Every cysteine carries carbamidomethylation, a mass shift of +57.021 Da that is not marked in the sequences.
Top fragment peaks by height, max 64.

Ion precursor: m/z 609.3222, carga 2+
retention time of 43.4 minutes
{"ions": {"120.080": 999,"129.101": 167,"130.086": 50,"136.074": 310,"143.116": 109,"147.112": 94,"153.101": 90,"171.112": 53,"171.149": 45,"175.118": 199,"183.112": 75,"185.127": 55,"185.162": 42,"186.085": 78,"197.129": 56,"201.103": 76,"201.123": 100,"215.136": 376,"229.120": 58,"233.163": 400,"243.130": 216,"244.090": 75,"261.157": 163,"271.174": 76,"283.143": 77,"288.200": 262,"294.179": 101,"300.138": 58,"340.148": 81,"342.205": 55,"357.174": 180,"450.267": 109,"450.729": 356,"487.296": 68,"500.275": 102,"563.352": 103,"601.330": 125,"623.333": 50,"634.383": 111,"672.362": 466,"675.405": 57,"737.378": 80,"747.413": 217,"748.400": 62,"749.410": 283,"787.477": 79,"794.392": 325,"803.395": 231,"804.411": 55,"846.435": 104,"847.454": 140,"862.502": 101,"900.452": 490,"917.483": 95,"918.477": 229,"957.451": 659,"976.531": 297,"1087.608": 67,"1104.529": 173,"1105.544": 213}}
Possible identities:
  LGFPMATPDLR [almost certain]
Modified residues: none; Theoretical neutral mass: 1216.6274 Da; Precursor neutral mass: 1216.630 Da
Assignments: 175.12 y1, 288.20 y2, 500.28 y4, 601.33 y5, 672.36 y6, 803.40 y7, 900.45 y8, 450.73 y8^2, 1104.53 y10, 171.11 b2, 271.17 y2-17, 153.10 b2-18, 143.12 a2, 120.08 imm(F)

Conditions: The digesting enzyme was trypsin. Fragment spectra were generated by HCD and measured on Orbitrap Exploris 480.